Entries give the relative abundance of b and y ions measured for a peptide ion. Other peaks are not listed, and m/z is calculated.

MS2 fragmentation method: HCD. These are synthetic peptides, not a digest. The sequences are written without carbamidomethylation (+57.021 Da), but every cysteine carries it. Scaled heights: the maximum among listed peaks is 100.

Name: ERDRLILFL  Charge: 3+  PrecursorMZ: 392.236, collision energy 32
(132.102, 70) [y1]
(279.143, 69) [b4(2+)]
(279.170, 9) [y2]
(335.685, 50) [b5(2+)]
(392.227, 100) [b6(2+)]
(401.178, 14) [b3]
(448.769, 95) [b7(2+)]
(522.303, 21) [b8(2+)]

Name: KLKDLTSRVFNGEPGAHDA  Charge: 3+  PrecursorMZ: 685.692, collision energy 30
(242.186, 41) [b2]
(342.141, 67) [y3]
(370.281, 12) [b3]
(413.178, 12) [y4]
(567.252, 92) [y6]
(729.342, 28) [y14(2+)]
(744.912, 77) [b13(2+)]
(785.884, 25) [y15(2+)]
(821.949, 25) [b15(2+)]
(843.398, 66) [y16(2+)]
(857.468, 83) [b16(2+)]
(907.445, 100) [y17(2+)]
(963.987, 54) [y18(2+)]

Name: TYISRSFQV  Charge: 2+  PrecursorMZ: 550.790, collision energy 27
(118.086, 5) [y1]
(246.145, 6) [y2]
(265.118, 62) [b2]
(354.687, 1) [b6(2+)]
(378.202, 5) [b3]
(393.213, 1) [y3]
(418.735, 4) [y7(2+)]
(428.222, 1) [b7(2+)]
(465.234, 1) [b4]
(480.245, 1) [y4]
(492.251, 6) [b8(2+)]
(500.267, 2) [y8(2+)]
(621.336, 4) [b5]
(636.346, 5) [y5]
(708.367, 4) [b6]
(723.378, 47) [y6]
(836.462, 100) [y7]
(855.436, 17) [b7]
(983.495, 9) [b8]
(999.526, 3) [y8]

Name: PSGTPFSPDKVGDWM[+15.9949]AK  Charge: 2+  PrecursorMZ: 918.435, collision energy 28
(147.113, 11) [y1]
(185.092, 23) [b2]
(218.150, 17) [y2]
(242.114, 23) [b3]
(343.161, 100) [b4]
(365.185, 17) [y3]
(440.214, 6) [b5]
(551.265, 53) [y4]
(581.782, 6) [y10(2+)]
(587.282, 18) [b6]
(625.298, 8) [y11(2+)]
(674.314, 20) [b7]
(698.832, 6) [y12(2+)]
(723.313, 32) [y6]
(747.358, 100) [y13(2+)]
(797.882, 13) [y14(2+)]
(822.381, 24) [y7]
(826.393, 27) [y15(2+)]
(845.383, 12) [b16(2+)]
(869.909, 18) [y16(2+)]
(950.476, 25) [y8]
(1014.489, 7) [b10]
(1113.557, 13) [b11]
(1162.556, 77) [y10]
(1249.588, 31) [y11]
(1285.606, 55) [b13]
(1396.657, 7) [y12]
(1471.685, 7) [b14]
(1493.709, 77) [y13]
(1618.721, 7) [b15]